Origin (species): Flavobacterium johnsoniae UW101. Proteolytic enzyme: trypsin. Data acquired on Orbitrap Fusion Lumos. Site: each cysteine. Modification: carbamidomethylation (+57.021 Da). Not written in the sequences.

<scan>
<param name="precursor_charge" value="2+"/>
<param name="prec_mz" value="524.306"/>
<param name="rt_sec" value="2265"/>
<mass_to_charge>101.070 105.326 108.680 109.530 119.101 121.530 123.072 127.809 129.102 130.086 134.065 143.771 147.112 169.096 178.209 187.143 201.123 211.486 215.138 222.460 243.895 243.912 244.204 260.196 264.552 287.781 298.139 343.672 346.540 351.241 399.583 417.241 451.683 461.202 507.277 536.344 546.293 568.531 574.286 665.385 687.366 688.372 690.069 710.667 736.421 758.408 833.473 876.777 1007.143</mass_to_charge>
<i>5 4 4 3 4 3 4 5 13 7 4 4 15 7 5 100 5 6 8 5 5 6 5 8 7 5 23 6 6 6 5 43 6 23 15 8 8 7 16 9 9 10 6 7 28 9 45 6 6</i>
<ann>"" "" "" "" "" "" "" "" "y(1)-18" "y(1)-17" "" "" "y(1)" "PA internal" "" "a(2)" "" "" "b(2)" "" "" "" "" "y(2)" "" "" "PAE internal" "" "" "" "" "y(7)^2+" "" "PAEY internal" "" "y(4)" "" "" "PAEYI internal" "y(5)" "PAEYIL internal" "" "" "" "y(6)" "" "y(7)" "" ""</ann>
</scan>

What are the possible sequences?
TIPAEYILK [99%]

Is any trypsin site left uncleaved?
It has none.